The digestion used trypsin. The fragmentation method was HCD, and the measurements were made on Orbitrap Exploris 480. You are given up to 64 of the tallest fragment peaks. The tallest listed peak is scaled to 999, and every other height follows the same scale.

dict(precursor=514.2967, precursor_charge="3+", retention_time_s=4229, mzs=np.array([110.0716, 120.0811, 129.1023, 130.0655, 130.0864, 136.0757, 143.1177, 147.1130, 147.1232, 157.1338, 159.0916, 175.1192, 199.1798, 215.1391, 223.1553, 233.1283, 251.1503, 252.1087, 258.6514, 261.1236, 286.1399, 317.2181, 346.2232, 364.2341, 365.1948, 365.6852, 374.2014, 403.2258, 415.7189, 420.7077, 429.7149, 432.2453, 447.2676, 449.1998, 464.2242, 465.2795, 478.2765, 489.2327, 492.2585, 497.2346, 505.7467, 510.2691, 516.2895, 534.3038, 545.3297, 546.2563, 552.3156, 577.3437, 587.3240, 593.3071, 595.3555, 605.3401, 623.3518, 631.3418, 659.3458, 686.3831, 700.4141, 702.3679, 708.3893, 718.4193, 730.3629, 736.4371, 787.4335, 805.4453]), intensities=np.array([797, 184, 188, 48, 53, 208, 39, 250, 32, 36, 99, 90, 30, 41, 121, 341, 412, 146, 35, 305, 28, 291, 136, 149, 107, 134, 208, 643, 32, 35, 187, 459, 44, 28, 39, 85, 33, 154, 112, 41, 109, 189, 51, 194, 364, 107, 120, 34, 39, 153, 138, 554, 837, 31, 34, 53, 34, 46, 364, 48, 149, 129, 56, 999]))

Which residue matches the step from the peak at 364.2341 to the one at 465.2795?
That is a gap of 101.0454, so it matches threonine (T) (residue mass 101.0477).

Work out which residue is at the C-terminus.
Lysine (K)

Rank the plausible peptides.
* HLITSAIPYIN[Deamidated]GIK, probability 90%
* HLITSALPYIN[Deamidated]GIK, probability 10%
The I/L forms fit the peaks equally well.

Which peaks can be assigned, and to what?
y7 at 805.4453, b6 at 623.3518, imm(H) at 110.0716, y7(2+) at 403.2258, b6-H2O at 605.3401, y4 at 432.2453, b2 at 251.1503, y5 at 545.3297, y6 at 708.3893, internal-PY-CO at 233.1283, internal-PY at 261.1236, y3 at 317.2181, y1 at 147.1130, imm(Y) at 136.0757, b5-H2O at 534.3038, y1-H2O at 129.1023, internal-PYIN[Deamidated] at 489.2327, b3 at 364.2341, a6 at 595.3555, b3-H2O at 346.2232, b7 at 736.4371, a2 at 223.1553, b5 at 552.3156, internal-PYIN[Deamidated]G at 546.2563, b4 at 465.2795, y1-NH3 at 130.0864, b7-H2O at 718.4193, b4-H2O at 447.2676, internal-IT at 215.1391, internal-YIN[Deamidated]G at 449.1998, internal-IN[Deamidated]G at 286.1399

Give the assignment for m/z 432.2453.
The signal at m/z 432.2453 is annotated y4: the last 4 residues (NGIK), charge 1+.

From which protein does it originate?
Methionine--tRNA ligase (metG, A1B3P3), residues 4 to 17.